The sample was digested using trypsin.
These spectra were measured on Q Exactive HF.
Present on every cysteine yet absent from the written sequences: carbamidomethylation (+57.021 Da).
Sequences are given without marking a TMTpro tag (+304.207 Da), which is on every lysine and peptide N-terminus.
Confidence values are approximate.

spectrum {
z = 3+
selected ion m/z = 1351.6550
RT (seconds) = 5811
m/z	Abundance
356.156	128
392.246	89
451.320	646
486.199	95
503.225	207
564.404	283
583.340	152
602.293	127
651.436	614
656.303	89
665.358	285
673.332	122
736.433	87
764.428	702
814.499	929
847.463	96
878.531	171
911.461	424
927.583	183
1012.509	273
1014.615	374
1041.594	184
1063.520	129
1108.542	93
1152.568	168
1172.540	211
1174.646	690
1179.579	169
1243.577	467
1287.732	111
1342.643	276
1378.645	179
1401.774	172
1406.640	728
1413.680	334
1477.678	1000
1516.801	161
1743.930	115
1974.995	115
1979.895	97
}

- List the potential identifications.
  - SSWVM[+15.9949]TCAYAPSGNFVACGGLDNICSIYSLK: 99%

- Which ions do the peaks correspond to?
  451.320 -> y1, 564.404 -> y2, 651.436 -> y3, 814.499 -> y4, 927.583 -> y5, 1014.615 -> y6, 1174.646 -> y7, 1287.732 -> y8, 1401.774 -> y9, 1516.801 -> y10, 1743.930 -> y13, 1974.995 -> y15, 392.246 -> b1, 665.358 -> b3, 764.428 -> b4, 911.461 -> b5, 1012.509 -> b6, 1172.540 -> b7, 1243.577 -> b8, 1406.640 -> b9, 1477.678 -> b10, 1979.895 -> b15, 847.463 -> b5-64, 1108.542 -> b7-64, 1179.579 -> b8-64, 1342.643 -> b9-64, 1413.680 -> b10-64, 736.433 -> a4, 1378.645 -> a9, 356.156 -> internal PSGN, 503.225 -> internal PSGNF, 602.293 -> internal PSGNFV

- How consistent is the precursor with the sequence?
  The error is -0.1 ppm, given a calculated m/z of 1351.6552.

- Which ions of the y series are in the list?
  y1, y2, y3, y4, y5, y6, y7, y8, y9, y10, y13 and y15.